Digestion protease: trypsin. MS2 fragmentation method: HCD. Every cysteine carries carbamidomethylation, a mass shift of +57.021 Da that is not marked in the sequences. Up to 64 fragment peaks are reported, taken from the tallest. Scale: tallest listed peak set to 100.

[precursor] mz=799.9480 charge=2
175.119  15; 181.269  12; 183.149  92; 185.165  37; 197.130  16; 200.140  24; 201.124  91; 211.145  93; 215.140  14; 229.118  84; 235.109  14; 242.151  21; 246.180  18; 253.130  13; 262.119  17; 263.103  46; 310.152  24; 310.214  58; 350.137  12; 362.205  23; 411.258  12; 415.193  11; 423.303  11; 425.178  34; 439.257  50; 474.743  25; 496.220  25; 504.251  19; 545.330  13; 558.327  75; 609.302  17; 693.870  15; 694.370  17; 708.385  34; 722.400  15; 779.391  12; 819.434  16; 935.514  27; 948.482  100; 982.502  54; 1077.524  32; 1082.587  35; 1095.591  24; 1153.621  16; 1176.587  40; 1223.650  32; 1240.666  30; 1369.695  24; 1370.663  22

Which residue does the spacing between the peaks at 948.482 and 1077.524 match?
The spacing of 129.042 matches glutamate (E), whose residue mass is 129.043.

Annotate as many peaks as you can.
948.482 y9
310.214 b3
439.257 internal PIVE
1176.587 y11
185.165 a2
425.178 y4
1077.524 y10
474.743 y9^2
496.220 y5
310.152 y3
694.370 y13^2 iso1
609.302 y6
693.870 y13^2
253.130 y2
423.303 b4

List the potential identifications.
LVPIVEPEILADGPH (0.99)

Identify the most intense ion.
It is y9 at m/z 948.482: the last 9 residues (PEILADGPH), charge 1+.

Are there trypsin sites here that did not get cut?
No missed sites.